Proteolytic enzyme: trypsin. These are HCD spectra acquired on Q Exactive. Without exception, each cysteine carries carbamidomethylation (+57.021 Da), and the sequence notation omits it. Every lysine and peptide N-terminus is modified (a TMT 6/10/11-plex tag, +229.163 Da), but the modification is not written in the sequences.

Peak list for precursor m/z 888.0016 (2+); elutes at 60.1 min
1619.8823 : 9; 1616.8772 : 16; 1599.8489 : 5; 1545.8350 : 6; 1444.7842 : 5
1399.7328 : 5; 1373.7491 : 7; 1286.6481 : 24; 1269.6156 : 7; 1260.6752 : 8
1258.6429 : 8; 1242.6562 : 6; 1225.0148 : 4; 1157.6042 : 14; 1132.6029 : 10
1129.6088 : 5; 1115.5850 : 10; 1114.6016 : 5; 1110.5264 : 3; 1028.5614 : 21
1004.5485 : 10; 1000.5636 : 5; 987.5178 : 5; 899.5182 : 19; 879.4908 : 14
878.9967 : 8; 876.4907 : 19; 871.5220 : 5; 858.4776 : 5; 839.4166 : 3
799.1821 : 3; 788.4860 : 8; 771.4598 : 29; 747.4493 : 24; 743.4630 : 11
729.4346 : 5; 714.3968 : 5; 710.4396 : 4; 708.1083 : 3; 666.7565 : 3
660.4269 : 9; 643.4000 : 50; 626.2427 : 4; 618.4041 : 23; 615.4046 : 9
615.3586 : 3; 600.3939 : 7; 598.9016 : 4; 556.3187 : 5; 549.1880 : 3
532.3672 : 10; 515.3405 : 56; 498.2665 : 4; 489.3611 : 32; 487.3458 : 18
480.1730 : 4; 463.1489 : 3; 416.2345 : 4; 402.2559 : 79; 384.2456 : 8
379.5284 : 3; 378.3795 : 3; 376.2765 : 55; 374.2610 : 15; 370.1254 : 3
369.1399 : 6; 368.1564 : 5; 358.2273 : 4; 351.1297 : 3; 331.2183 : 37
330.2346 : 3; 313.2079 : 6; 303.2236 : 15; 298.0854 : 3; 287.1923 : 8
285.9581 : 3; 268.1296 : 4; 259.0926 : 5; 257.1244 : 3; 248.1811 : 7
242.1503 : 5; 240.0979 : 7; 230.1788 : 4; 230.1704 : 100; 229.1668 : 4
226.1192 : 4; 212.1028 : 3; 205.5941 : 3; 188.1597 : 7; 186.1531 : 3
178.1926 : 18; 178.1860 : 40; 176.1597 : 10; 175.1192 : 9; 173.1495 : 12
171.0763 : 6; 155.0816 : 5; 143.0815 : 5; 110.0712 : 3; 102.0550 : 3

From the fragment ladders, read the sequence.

Precursor at m/z 888.0016 and 2+, hence neutral mass 1773.989 Da.

y series from the C-terminal end, starting value H2O + H+ (19.018):
y1 376.2765: +357.2587 = K(+229.16)
y2 489.3611: +113.0846 = L/I
y3 618.4041: +129.0430 = E
y4 747.4493: +129.0452 = E
y5 876.4907: +129.0414 = E
y6 1004.5485: +128.0578 = Q
y7 1132.6029: +128.0544 = Q
y8 1260.6752: +128.0723 = Q
y9 1373.7491: +113.0739 = L/I
y10 1444.7842: +71.0351 = A
From the last y ion to the whole peptide (MH+): 330.21 = T with the terminal +229.16

b-ion series, N-terminus onward, starting at 1.007 (a proton):
b1 331.2183: +330.2110 = T with the terminal +229.16
b2 402.2559: +71.0376 = A
b3 515.3405: +113.0846 = L/I
b4 643.4000: +128.0595 = Q
b5 771.4598: +128.0598 = Q
b6 899.5182: +128.0584 = Q
b7 1028.5614: +129.0432 = E
b8 1157.6042: +129.0428 = E
b9 1286.6481: +129.0439 = E
b10 1399.7328: +113.0847 = L/I
The gap from the last b ion to the whole peptide (MH+, less water) is 357.25, which corresponds to K(+229.16)

Peptide match TALQQQEEEIK; calc. mass 1773.988 Da. The masses do not tell L from I, so that choice is not read from the ladders.

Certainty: 0.99
Fragment matches: {"imm. E": 102.0550, "cleaved tag": 230.1704, "int LQ": 242.1503, "int QQ": 257.1244, "int EE": 259.0926, "a1": 303.2236, "b1": 331.2183, "a2": 374.2610, "y1": 376.2765, "b2-H2O": 384.2456, "b2": 402.2559, "a3": 487.3458, "y2": 489.3611, "int LQQQ": 498.2665, "b3": 515.3405, "y3-H2O": 600.3939, "a4": 615.4046, "y3": 618.4041, "b4": 643.4000, "y4-H2O": 729.4346, "a5": 743.4630, "y4": 747.4493, "b5": 771.4598, "y5-H2O": 858.4776, "a6": 871.5220, "y5": 876.4907, "p-H2O(2+)": 878.9967, "p-NH3(2+)": 879.4908, "b6": 899.5182, "y6-NH3": 987.5178, "a7": 1000.5636, "y6": 1004.5485, "b7": 1028.5614, "y7-H2O": 1114.6016, "y7-NH3": 1115.5850, "a8": 1129.6088, "y7": 1132.6029, "b8": 1157.6042, "y8-H2O": 1242.6562, "y8": 1260.6752, "b9-NH3": 1269.6156, "b9": 1286.6481, "y9": 1373.7491, "b10": 1399.7328, "y10": 1444.7842}